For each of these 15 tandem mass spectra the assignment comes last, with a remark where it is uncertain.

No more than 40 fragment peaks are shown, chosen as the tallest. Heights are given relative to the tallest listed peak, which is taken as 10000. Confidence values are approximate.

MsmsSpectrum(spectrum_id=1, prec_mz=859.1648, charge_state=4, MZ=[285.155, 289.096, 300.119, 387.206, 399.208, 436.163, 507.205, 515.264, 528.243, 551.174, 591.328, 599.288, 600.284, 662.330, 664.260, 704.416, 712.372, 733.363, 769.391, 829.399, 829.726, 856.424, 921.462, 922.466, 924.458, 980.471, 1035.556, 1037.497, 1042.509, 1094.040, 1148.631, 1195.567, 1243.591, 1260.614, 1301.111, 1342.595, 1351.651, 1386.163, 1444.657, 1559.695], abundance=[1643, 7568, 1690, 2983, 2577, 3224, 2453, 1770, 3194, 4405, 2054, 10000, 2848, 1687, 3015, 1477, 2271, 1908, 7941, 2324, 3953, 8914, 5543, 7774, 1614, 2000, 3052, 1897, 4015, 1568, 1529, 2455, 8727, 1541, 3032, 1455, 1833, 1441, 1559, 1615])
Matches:
1. LIC(cam)QFAVDPSDLDLAYHDVFAWSGIAESHR at M+1: 99%
Source protein: Ubiquitin carboxyl-terminal hydrolase 34 (USP34, Q70CQ2)
Location: 1528-1557
Fragment matches:
289.096,int(C(cam)Q)
300.119,int(DPS)
387.206,b3
399.208,y3
436.163,int(C(cam)QF)
507.205,int(C(cam)QFA)
515.264,b4
528.243,y4
599.288,y5
600.284,y5 M+1
662.330,b5
712.372,y6
733.363,b6
769.391,y7
829.399,y22 3+
829.726,y22 3+ M+1
856.424,y8
924.458,y25 3+
1037.497,b18 2+
1042.509,y9
1094.040,y19 2+
1243.591,y22 2+
1260.614,y11
1301.111,y23 2+
1386.163,y25 2+
1444.657,b26-NH3 2+

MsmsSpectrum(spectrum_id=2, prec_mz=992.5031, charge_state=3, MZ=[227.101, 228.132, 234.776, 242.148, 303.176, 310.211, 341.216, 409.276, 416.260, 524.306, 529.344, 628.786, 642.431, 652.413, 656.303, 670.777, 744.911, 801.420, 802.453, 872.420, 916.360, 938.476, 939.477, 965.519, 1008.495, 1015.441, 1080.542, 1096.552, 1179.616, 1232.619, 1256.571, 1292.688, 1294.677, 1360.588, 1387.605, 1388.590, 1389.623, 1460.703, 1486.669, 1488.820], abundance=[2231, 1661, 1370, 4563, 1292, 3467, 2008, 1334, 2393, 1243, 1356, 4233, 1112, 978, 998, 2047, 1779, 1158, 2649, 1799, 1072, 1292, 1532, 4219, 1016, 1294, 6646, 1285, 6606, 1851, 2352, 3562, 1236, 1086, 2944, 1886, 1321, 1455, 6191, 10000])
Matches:
1. IQVMEQHFQDMVPVIVDYC(cam)LLLQR at M+1: 99%
Source protein: Vacuolar protein sorting-associated protein 8 homolog (VPS8, Q8N3P4)
Location: 570-593
Fragment matches:
228.132,int(QV)
242.148,b2
303.176,y2
310.211,int(PVI)
341.216,b3
409.276,int(VPVI)
416.260,y3
524.306,int(PVIVD)
529.344,y4
628.786,b10 2+
642.431,y5
744.911,y12 2+
802.453,y6
965.519,y7
1080.542,y8
1179.616,y9
1256.571,b10
1292.688,y10
1387.605,b11
1388.590,b11 M+1
1486.669,b12
1488.820,y12

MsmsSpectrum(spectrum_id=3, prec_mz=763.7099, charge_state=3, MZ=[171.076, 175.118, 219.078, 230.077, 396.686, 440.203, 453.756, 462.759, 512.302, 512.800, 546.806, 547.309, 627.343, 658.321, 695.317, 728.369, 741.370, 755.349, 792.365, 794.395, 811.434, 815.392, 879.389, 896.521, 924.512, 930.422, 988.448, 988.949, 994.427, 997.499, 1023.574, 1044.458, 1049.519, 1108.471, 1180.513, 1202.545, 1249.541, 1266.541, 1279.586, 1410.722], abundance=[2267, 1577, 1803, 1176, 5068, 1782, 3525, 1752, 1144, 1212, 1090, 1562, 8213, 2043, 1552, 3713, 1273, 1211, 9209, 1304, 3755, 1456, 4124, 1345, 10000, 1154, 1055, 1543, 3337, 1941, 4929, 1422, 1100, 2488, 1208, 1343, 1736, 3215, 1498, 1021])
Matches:
1. LRELDPSLVSANDSPSGM(ox)QTR: 99%
Error: +0.5 ppm
Source protein: Telomere-associated protein RIF1 (RIF1, Q5UIP0)
Location: 2148-2168
Fragment matches:
175.118,y1
230.077,int(ND)
396.686,y7 2+
440.203,y8 2+
453.756,b8-H2O 2+
462.759,b8 2+
546.806,b10-H2O 2+
627.343,b5
695.317,y6
728.369,y7-CH4SO
792.365,y7
794.395,b7-NH3
811.434,b7
815.392,y8-CH4SO
879.389,y8
896.521,a8
924.512,b8
930.422,y9-CH4SO
994.427,y9
1023.574,b9
1044.458,y10-CH4SO
1108.471,y10
1202.545,y12-CH4SO
1266.541,y12
1410.722,b13

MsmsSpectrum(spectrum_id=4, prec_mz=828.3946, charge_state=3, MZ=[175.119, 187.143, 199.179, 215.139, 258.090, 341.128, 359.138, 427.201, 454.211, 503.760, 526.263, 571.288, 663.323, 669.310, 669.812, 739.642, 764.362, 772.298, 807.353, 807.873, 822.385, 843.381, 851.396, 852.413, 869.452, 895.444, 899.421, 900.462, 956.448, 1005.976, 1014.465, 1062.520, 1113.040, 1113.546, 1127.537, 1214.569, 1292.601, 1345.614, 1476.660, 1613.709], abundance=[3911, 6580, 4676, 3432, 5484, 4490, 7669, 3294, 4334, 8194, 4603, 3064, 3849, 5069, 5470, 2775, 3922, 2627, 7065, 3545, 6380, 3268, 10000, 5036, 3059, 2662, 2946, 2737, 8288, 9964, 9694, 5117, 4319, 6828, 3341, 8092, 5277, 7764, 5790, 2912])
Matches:
1. C(cam)PTLVNLAHMMSLYSTHTYSR at M+1: 99%
Source protein: Protein furry homolog-like (FRYL, O94915)
Location: 2138-2158
Fragment matches:
175.119,y1
187.143,int(TL-CO)
215.139,int(TL)
258.090,b2
341.128,b3-H2O
359.138,b3
454.211,b4-H2O
503.760,b9 2+
526.263,y4
571.288,b5
663.323,y5
669.310,b12-H2O 2+
669.812,b12-NH3 2+
764.362,y6
807.353,y13 2+
807.873,b14-NH3 2+
822.385,prec-NH3 3+
851.396,y7
852.413,b8-NH3
869.452,b8
899.421,y15 2+
956.448,y16 2+
1005.976,y17 2+
1014.465,y8
1062.520,y18 2+
1113.040,y19 2+
1113.546,y19 2+ M+1
1127.537,y9
1214.569,y10
1345.614,y11
1476.660,y12
1613.709,y13

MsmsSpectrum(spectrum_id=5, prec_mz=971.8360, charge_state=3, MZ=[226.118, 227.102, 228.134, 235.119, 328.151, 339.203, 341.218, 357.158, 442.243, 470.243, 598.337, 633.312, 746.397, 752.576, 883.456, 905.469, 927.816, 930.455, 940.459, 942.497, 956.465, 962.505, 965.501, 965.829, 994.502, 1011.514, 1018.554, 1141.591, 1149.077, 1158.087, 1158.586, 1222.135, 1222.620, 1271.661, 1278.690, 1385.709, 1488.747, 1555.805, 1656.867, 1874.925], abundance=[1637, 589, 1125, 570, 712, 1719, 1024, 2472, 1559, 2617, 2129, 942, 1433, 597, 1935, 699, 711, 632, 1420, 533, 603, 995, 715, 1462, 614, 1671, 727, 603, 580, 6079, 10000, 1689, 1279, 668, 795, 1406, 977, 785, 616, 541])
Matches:
1. MPQLKPETISMTGLNLFQHLC(cam)NLAR at M+1: 99%
Source protein: Ubiquitin carboxyl-terminal hydrolase 34 (USP34, Q70CQ2)
Location: 1057-1081
Fragment matches:
226.118,int(PQ)
227.102,int(PE)
228.134,int(LN)
328.151,int(PET)
339.203,int(PQL)
341.218,int(LNL)
357.158,b3
442.243,a4
470.243,b4
598.337,b5
633.312,y5
746.397,y6
883.456,y7
927.816,y24 3+
942.497,b17-H2O 2+
965.501,prec-H2O 3+
965.829,prec-NH3 3+
994.502,y17 2+
1011.514,y8
1149.077,y20-H2O 2+
1158.087,y20 2+
1158.586,y9
1222.135,y21 2+
1222.620,y21 2+ M+1
1271.661,y10
1278.690,y22 2+
1385.709,y11
1555.805,y13
1656.867,y14
1874.925,y16

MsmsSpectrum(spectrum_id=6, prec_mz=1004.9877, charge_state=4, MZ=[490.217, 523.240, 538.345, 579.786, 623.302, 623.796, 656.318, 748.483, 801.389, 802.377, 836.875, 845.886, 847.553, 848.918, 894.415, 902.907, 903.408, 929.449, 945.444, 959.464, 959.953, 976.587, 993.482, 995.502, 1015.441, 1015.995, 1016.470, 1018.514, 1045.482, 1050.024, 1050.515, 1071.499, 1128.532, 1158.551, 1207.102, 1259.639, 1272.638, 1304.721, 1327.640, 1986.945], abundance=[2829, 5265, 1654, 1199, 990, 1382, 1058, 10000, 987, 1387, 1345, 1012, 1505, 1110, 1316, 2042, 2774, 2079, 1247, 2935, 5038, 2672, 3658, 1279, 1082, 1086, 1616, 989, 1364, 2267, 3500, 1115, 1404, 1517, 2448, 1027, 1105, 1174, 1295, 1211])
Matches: unknown

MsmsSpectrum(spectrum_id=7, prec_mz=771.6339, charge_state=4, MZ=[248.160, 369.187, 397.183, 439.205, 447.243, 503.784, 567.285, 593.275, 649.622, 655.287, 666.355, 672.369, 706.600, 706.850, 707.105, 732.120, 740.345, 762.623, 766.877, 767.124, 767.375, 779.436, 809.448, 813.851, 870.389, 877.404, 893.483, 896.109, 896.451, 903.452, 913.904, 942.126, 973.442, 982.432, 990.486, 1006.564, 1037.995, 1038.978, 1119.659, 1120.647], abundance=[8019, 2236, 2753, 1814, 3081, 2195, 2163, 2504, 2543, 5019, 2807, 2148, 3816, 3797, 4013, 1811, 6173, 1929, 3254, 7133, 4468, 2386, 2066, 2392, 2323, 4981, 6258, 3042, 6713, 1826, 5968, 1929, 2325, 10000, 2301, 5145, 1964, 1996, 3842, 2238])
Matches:
1. ASTHGLVINIIHSLC(cam)TC(cam)SQLHFSEETK at M+1: 99%
Source protein: Neurofibromin (NF1, P21359)
Location: 2120-2146
Fragment matches:
248.160,y2
369.187,a4
397.183,b4
439.205,y7 2+
447.243,b9 2+
503.784,b10 2+
567.285,b6
593.275,y5
655.287,y16 3+
666.355,b7
672.369,b13 2+
706.600,y24 4+
706.850,y24 4+ M+1
707.105,y24 4+ M+2
740.345,y6
766.877,prec-H2O 4+
767.124,prec-NH3 4+
767.375,prec-NH3 4+ M+1
779.436,b8
813.851,y13 2+
870.389,y14 2+
877.404,y7
893.483,b9
896.109,y23 3+
896.451,y23 3+ M+1
913.904,y15 2+
982.432,y16 2+
990.486,y8
1006.564,b10
1038.978,y17 2+
1119.659,b11
1120.647,b11 M+1

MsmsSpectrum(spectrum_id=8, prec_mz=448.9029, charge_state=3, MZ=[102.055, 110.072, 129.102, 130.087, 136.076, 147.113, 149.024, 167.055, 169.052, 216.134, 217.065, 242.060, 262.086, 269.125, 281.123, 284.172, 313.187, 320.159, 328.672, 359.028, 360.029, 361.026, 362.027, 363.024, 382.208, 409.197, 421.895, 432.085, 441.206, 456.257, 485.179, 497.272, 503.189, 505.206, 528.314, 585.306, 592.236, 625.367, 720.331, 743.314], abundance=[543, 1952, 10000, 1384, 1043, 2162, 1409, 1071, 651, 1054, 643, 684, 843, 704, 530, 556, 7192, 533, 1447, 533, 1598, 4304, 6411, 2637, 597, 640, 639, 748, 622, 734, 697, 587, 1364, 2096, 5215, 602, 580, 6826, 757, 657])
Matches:
1. M(ox)NKDSKPPGNLK: 99%
Error: +0.1 ppm
Source protein: DNA-dependent protein kinase catalytic subunit (PRKDC, P78527)
Location: 3670-3681
Fragment matches:
129.102,y1-H2O
130.087,y1-NH3
147.113,y1
216.134,y4 2+
262.086,b2
269.125,int(PGN)
313.187,y6 2+
382.208,int(PGNL)
409.197,b7 2+
441.206,b4-CH4SO
505.206,b4
528.314,y5
592.236,b5
625.367,y6
720.331,b6

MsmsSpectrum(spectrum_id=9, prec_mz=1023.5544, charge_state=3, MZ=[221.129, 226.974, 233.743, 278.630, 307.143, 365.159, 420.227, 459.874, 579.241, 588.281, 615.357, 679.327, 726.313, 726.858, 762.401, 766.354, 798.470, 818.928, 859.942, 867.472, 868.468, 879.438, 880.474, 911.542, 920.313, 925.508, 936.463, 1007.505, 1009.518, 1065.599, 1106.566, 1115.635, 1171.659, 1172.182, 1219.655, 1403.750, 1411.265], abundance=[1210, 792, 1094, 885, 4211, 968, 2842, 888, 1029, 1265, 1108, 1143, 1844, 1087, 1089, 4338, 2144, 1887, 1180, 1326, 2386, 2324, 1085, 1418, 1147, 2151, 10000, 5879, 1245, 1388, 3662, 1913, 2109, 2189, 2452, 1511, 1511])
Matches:
1. FTDSQFLVLMNRVLALIVAGLSC(cam)VLC(cam)K at M+1: 95%
Source protein: Adenosine 3'-phospho 5'-phosphosulfate transporter 1 (SLC35B2, Q8TB61)
Location: 149-175
Fragment matches:
221.129,a2
307.143,y2
420.227,y3
579.241,b5
679.327,y5
726.313,b6
726.858,b12 2+
766.354,y6
859.942,b15-NH3 2+
868.468,b15 2+
879.438,y7
936.463,y8
1007.505,y9
1065.599,y19 2+
1106.566,y10
1171.659,y21 2+
1219.655,y11
1403.750,y13

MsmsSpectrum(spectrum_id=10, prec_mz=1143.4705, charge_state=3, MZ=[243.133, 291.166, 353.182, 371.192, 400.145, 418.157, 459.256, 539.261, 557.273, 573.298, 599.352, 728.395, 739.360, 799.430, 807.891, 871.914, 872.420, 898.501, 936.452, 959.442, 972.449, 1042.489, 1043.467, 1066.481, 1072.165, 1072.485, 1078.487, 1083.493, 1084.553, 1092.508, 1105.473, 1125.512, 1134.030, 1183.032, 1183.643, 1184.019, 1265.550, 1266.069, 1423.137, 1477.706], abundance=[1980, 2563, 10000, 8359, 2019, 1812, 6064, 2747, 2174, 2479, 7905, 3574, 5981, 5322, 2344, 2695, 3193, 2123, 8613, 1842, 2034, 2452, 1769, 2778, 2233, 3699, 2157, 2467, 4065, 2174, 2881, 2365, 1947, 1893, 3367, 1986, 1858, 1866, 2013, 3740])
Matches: not identified

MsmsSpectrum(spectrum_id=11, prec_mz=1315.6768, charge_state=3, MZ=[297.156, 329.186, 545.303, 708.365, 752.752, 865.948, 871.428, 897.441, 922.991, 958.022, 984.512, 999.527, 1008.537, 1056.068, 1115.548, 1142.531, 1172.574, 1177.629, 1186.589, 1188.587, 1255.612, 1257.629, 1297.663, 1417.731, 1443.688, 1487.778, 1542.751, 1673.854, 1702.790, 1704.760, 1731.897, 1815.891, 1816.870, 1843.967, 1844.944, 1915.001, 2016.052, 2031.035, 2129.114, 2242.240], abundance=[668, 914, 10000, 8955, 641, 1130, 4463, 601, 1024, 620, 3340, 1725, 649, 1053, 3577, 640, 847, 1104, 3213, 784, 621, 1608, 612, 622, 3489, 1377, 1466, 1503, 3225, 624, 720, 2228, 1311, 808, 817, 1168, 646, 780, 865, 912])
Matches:
1. SAGLSTILLYHIM(ox)AWGLATLLC(cam)VEGAAMLYYPSVSR at M+1: 99%
Source protein: G-protein coupled receptor 143 (GPR143, P51810)
Location: 148-183
Fragment matches:
329.186,b4
545.303,y5
708.365,y6
865.948,b16 2+
871.428,y7
958.022,b18 2+
984.512,y8
999.527,b19-H2O 2+
1008.537,b19 2+
1056.068,b20-H2O 2+
1115.548,y9
1186.589,y10
1255.612,y23-H2O 2+
1257.629,y11
1443.688,y13
1487.778,b14
1542.751,y14
1673.854,b15
1702.790,y15
1815.891,y16
1816.870,y16 M+1
1843.967,b17
1844.944,b17 M+1
1915.001,b18
2016.052,b19
2129.114,b20
2242.240,b21

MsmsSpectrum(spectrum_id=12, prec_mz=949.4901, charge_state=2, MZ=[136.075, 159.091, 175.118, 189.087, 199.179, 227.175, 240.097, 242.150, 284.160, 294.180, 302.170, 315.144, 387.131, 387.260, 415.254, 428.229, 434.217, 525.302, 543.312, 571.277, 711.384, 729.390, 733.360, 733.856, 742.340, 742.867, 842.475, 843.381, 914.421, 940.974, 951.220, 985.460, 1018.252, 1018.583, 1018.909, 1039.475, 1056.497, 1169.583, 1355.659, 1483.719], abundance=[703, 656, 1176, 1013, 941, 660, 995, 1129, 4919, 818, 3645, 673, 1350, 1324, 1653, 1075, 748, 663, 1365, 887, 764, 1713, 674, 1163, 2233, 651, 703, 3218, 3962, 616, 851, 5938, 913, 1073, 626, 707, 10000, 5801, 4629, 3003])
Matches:
1. TSLIQWLAAATGNHC(cam)VR: 99%
Error: +1.5 ppm
Source protein: Midasin (MDN1, Q9NU22)
Location: 1091-1107
Fragment matches:
159.091,imm. W
175.118,y1
189.087,b2
199.179,int(LI-CO)
227.175,int(LI)
242.150,int(IQ)
284.160,b3-H2O
302.170,b3
315.144,int(QW)
387.260,a4
415.254,b4
428.229,int(IQW)
434.217,y3
525.302,b5-H2O
543.312,b5
571.277,y4
711.384,b6-H2O
729.390,b6
733.360,y13-H2O 2+
733.856,y13-NH3 2+
742.340,y6
842.475,b7
843.381,y7
914.421,y8
940.974,prec-NH3 2+
985.460,y9
1039.475,y10-NH3
1056.497,y10
1169.583,y11
1355.659,y12
1483.719,y13

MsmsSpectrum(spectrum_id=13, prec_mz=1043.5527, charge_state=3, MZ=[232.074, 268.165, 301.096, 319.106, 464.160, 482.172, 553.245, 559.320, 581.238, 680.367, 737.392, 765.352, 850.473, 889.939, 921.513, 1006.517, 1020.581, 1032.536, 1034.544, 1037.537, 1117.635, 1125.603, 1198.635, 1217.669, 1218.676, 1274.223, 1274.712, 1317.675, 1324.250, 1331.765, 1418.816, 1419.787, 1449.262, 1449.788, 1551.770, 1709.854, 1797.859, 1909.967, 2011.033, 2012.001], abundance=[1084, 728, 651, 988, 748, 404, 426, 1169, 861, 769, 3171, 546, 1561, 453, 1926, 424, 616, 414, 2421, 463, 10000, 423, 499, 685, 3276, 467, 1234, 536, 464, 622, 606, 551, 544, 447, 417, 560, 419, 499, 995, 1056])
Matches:
1. C(cam)ASYVLALRPWSFSASLTPVALGSALAYR at M+1: 99%
Source protein: UbiA prenyltransferase domain-containing protein 1 (UBIAD1, Q9Y5Z9)
Location: 46-74
Fragment matches:
232.074,b2
268.165,int(PVA)
301.096,b3-H2O
319.106,b3
464.160,b4-H2O
482.172,b4
553.245,a5
559.320,y11 2+
581.238,b5
680.367,y6
737.392,y7
765.352,b7
850.473,y8
889.939,b16-H2O 2+
921.513,y9
1020.581,y10
1034.544,b9
1037.537,prec-NH3 3+
1117.635,y11
1125.603,y21 2+
1217.669,y23 2+
1218.676,y12
1274.223,y24 2+
1274.712,y24 2+ M+1
1317.675,b11
1331.765,y13
1418.816,y14
1551.770,b13
1709.854,b15
1909.967,b17
2011.033,b18

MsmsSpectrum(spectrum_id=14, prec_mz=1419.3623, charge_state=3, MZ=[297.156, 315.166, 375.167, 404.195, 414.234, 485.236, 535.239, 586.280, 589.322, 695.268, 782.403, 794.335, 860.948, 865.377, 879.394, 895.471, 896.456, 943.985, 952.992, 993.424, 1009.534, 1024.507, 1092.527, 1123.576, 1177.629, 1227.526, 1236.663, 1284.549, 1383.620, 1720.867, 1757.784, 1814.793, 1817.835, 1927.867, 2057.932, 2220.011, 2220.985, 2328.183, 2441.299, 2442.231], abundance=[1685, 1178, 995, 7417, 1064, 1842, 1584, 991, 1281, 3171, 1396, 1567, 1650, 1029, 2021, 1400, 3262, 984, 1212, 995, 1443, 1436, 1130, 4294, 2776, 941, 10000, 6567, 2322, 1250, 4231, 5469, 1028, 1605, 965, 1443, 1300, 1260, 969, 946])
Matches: unidentified

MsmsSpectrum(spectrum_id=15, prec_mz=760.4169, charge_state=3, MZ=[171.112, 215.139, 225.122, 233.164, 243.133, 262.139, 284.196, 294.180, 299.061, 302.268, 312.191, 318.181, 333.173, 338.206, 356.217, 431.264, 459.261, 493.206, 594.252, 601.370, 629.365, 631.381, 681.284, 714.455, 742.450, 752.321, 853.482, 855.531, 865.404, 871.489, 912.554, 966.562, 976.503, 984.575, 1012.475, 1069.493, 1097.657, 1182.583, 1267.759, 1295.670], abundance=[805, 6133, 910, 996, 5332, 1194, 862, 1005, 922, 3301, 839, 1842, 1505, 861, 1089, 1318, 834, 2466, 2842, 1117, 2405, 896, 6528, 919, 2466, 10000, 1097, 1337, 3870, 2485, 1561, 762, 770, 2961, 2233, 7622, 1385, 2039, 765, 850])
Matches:
1. EILPTLFGLLLGFLASTC(cam)ADK: 99%
Error: +0.3 ppm
Source protein: Stalled ribosome sensor GCN1 (GCN1, Q92616)
Location: 1921-1941
Fragment matches:
171.112,int(GL)
215.139,a2
225.122,b2-H2O
243.133,b2
262.139,y2
284.196,int(GLL)
294.180,int(LPT-H2O)
312.191,int(LPT)
318.181,int(LFG)
333.173,y3
338.206,b3-H2O
356.217,b3
431.264,int(LFGL)
459.261,int(PTLF)
493.206,y4
594.252,y5
629.365,int(PTLFGL)
681.284,y6
752.321,y7
853.482,b8-H2O
865.404,y8
871.489,b8
966.562,b9-H2O
984.575,b9
1012.475,y9
1069.493,y10
1097.657,b10
1182.583,y11
1267.759,b12
1295.670,y12

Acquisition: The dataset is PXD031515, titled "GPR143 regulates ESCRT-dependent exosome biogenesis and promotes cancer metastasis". The sample originates from Homo sapiens. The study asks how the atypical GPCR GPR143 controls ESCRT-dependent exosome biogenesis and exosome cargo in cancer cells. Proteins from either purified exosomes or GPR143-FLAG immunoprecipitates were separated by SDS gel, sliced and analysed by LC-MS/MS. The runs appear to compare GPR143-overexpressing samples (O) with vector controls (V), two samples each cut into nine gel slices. The instrument used was Q Exactive.